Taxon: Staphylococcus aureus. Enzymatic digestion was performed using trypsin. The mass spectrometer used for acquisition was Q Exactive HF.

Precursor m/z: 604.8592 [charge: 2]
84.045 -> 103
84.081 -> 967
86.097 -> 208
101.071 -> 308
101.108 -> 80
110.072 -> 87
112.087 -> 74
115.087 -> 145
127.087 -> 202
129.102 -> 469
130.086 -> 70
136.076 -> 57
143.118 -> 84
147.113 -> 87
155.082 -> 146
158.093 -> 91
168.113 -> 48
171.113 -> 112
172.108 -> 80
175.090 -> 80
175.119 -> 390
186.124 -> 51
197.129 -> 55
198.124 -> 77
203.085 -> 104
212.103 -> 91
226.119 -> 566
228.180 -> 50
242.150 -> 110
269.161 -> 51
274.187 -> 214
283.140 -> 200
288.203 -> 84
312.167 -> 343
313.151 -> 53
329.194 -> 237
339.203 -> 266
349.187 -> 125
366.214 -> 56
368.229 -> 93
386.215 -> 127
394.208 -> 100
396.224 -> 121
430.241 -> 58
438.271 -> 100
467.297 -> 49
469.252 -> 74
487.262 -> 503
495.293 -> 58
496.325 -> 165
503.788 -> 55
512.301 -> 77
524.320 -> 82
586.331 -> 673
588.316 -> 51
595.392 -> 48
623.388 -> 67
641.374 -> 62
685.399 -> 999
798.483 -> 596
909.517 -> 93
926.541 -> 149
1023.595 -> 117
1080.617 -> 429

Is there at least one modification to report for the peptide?
None.

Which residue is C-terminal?
Arginine, written R.

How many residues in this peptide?
12 residues in total.

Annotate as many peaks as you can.
175.119 (y1) | 329.194 (y3) | 430.241 (y4) | 487.262 (y5) | 586.331 (y6) | 685.399 (y7) | 798.483 (y8) | 926.541 (y9) | 1023.595 (y10) | 512.301 (y10++) | 1080.617 (y11) | 186.124 (b2) | 524.320 (b5) | 623.388 (b6) | 158.093 (y1-NH3) | 312.167 (y3-NH3) | 469.252 (y5-H2O) | 909.517 (y9-NH3) | 503.788 (y10-NH3++) | 168.113 (b2-H2O) | 394.208 (b4-NH3) | 101.108 (a1) | 496.325 (a5) | 595.392 (a6) | 127.087 (internal GP-CO) | 155.082 (internal GP) | 198.124 (internal PQ-CO) | 226.119 (internal PQ) | 242.150 (internal QI) | 283.140 (internal GPQ) | 313.151 (internal GTPG) | 339.203 (internal PQI) | 396.224 (internal GPQI) | 438.271 (internal PQIV) | 84.045 (imm. Q-NH3) | 84.081 (imm. K-NH3) | 86.097 (imm. L/I) | 101.071 (imm. Q) | 112.087 (imm. R-NH3)

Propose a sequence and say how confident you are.
1. KGPQIVVGTPGR (0.99)

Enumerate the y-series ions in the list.
y1, y3, y4, y5, y6, y7, y8, y9, y10 and y11.

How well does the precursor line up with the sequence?
Taking 604.8591 as the calculated m/z, the error equals +0.1 ppm.